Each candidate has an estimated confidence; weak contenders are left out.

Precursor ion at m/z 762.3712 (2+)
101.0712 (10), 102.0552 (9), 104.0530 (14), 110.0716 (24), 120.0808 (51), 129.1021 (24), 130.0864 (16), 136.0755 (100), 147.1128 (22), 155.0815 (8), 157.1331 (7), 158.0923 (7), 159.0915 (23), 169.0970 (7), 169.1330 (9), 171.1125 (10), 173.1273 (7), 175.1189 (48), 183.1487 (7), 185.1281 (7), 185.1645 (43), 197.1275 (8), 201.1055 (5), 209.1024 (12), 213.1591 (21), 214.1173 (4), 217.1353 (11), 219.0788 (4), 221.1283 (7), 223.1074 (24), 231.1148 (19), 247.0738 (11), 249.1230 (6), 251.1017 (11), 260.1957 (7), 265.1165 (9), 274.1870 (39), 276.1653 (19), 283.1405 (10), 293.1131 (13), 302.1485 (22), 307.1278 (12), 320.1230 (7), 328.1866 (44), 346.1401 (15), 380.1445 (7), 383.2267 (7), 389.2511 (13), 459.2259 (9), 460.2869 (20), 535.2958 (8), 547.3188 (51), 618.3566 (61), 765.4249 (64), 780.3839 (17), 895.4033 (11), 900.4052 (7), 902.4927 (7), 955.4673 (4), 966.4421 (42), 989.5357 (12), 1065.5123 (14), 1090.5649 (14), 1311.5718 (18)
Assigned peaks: 104.0530 immonium M; 120.0808 immonium F; 158.0923 y1-NH3; 175.1189 y1; 185.1645 a2; 213.1591 b2; 328.1866 b3; 346.1401 int(VDM); 459.2259 b4; 535.2958 y5; 780.3839 y7; 895.4033 y8; 966.4421 y9; 1065.5123 y10; 1311.5718 y12
Suggested sequence: LVDMVADNMAAFAR
Estimated confidence: 99%
Modifications: none; Molecular formula: C65H106N18O20S2; Mass error: +0.4 ppm; Backbone bonds with an ion: 8 of 13; Protein: Phosphoglycerate dehydrogenase (PCOR1329_LOCUS62763, A0ABN9VZZ8); Order not fixed by the main ion series: L1-V2, N8-M9, A10-A13

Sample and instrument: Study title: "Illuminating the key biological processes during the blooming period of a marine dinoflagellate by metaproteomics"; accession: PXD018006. The analysed material came from Prorocentrum donghaiense. Conditions of this sample: material: cells (field phytoplankton); setting: coastal sea, dinoflagellate bloom area; extract: tryptic peptides, high-pH reversed-phase fraction. Digested with trypsin. The instrument was Q Exactive HF, and the fragmentation method was HCD.